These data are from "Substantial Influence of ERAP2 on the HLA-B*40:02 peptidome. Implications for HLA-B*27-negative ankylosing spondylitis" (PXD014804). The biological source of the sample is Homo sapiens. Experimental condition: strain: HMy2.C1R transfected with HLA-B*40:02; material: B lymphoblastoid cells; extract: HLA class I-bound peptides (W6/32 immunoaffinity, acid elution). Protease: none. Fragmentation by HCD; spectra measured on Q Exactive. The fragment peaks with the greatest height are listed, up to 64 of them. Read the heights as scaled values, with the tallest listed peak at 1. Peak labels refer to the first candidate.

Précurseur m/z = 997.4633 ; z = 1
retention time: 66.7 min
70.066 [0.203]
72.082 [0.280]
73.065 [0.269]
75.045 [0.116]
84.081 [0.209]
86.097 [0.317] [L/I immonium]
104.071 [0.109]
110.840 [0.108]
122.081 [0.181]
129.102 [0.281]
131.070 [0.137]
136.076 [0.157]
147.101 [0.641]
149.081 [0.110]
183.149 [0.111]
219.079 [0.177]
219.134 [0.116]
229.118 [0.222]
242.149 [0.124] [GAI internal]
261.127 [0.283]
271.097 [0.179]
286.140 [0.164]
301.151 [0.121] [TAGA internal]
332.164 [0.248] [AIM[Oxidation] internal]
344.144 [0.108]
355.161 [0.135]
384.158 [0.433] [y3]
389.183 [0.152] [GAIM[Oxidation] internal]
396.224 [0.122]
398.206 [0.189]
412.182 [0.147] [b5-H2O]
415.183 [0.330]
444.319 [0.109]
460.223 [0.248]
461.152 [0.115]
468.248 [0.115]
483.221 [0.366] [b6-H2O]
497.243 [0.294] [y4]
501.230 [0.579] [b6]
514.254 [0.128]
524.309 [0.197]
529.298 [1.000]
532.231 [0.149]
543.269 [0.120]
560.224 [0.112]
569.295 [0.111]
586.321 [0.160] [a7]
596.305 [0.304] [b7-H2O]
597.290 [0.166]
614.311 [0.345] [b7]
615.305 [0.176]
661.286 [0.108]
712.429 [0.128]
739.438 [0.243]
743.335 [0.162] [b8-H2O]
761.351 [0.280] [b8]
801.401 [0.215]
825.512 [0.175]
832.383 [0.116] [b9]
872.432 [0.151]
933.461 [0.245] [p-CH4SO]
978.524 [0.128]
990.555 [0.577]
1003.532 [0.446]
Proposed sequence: AETAGAIM[Oxidation]AF
How sure: 90%
Mods: oxidation on M8
Monoisotopic mass: 996.4586 Da
Precursor mass error: -2.6 ppm
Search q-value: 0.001
Source protein: Equilibrative nucleoside transporter 1 (SLC29A1, Q99808)
Position in protein: 427-436